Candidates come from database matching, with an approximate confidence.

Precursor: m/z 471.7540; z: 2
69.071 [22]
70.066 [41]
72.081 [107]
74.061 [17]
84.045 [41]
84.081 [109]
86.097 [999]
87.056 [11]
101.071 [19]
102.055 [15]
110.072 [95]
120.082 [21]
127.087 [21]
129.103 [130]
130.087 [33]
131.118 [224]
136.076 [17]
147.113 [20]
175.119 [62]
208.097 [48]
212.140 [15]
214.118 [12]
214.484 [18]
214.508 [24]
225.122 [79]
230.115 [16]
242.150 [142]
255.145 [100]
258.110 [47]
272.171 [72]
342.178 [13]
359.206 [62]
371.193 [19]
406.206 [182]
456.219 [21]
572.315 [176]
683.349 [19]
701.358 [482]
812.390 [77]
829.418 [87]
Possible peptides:
* IQEVNSPR | 99%
PTMs: none | Theoretical neutral mass: 941.4930 Da | Cleavages seen: 6 of 7 | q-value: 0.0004 | Order not shown by the fragments: V4-N5
Annotation:
  175.119 y1
  272.171 y2
  359.206 y3
  572.315 y5
  701.358 y6
  829.418 y7
  242.150 b2
  371.193 b3
  255.145 y2-NH3
  342.178 y3-NH3
  456.219 y4-NH3
  683.349 y6-H2O
  812.390 y7-NH3
  406.206 y7-H2O++
  225.122 b2-NH3
  214.118 int. VN
  230.115 int. QE-CO
  258.110 int. QE
  70.066 imm P
  72.081 imm V
  84.045 imm E-H2O
  86.097 imm L/I
  87.056 imm N
  101.071 imm Q
  102.055 imm E

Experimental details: The sample was prepared from Dreissena polymorpha. The proteins had been digested by trypsin. Spectra from Q Exactive HF.